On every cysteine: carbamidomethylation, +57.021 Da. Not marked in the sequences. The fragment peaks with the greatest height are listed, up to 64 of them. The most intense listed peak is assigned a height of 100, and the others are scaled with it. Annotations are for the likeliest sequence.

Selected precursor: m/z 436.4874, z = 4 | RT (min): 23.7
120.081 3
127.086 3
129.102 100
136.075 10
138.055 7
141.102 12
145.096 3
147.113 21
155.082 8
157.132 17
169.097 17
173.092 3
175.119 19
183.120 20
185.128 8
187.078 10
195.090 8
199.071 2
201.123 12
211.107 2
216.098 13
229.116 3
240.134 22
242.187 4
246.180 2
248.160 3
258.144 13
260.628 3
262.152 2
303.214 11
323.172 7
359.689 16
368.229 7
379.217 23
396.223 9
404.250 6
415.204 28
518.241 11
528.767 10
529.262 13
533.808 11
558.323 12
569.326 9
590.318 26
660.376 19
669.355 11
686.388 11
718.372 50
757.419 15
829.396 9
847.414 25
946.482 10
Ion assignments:
m/z 147.113: y1 +K
m/z 404.250: y3 +KE
m/z 590.318: y5 +GE
m/z 718.372: y7 +GA
m/z 359.689: y7²⁺
m/z 847.414: y8 +E
m/z 946.482: y9 +V
m/z 242.187: b2 +IK
m/z 129.102: y1-H2O
m/z 258.144: y2-H2O
m/z 415.204: y8-H2O²⁺
m/z 528.767: y10-H2O²⁺
m/z 529.262: y10-NH3²⁺
m/z 240.134: PAA internal
m/z 368.229: KPAA internal
ID: IKPAATSQVEGAGEKEK
Probability: 90%
Modified residues: none
Chemical formula: C74H127N21O27
Monoisotopic mass: 1741.9210 Da
Matched intensity: 50%
Precursor neutral mass: 1741.920 Da
Order taken from the database: I1-K2, P3-Q8, G11-A12, G13-E14, K15-E16

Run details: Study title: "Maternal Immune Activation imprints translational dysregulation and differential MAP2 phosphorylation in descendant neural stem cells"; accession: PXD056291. Sample organism: Mus musculus. Conditions of this sample: material: neural stem cell line from fetal forebrain. Enzymatic digestion was performed using trypsin. Spectrometer: Q Exactive.